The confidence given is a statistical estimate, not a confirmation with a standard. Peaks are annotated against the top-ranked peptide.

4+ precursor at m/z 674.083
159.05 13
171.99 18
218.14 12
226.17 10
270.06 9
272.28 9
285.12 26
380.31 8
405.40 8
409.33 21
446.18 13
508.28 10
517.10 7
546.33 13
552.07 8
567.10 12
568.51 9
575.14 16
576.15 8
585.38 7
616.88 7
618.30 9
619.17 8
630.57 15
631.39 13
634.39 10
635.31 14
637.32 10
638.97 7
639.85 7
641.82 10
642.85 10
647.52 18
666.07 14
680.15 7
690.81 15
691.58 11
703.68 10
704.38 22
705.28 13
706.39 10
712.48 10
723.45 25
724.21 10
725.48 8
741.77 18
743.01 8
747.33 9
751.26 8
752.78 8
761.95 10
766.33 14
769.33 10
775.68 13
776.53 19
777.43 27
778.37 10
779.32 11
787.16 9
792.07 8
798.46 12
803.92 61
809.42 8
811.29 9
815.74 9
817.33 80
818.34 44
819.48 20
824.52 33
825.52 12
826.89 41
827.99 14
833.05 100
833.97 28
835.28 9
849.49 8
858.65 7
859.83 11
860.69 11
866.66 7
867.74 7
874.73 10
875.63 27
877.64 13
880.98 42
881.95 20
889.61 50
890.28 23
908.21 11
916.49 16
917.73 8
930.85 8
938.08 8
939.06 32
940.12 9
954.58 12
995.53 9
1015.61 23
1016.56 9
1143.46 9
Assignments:
mz,ion
171.99,b2
285.12,b3
446.18,y4
575.14,y5
576.15,y5+i
647.52,b11²⁺
704.38,y6
705.28,y6+i
751.26,a7
769.33,y13²⁺ or b20³⁺
779.32,b7
803.92,y20³⁺
817.33,y7
818.34,y7+i
833.05,b14²⁺
889.61,b15²⁺
916.49,y8
939.06,b16²⁺
995.53,b17²⁺
1015.61,y17²⁺
1143.46,y10
Interpretation: NGILEHDTFEHEQNLVIEEGNKK, 0.99
Calculated mass: 2692.3093 Da | Bonds covered: 12 of 22 | Protein match: Metallo-beta-lactamase domain protein (HMPREF0389_00954, D6GQH9) | Observed mass: 2692.303 Da

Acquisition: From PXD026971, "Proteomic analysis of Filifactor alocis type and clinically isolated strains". The origin of the sample is Filifactor alocis. Plate-grown cells (FAA, anaerobic, 3 days) suspended in PBS, digested with PreOmics iST kit; nano-LC C18 (EASY-Spray) 110 min gradient, Orbitrap Fusion DDA, HCD ion trap MS/MS; pooled reference sample for Progenesis label-free quantification. The sample: material: cells; medium: fastidious anaerobe agar; time: 3 days; extract: tryptic digest (PreOmics iST). Protein digestion was performed with trypsin. Tandem mass spectra were obtained on Orbitrap Fusion by means of HCD fragmentation. Fragment masses are of low resolution, good to about 0.5 m/z.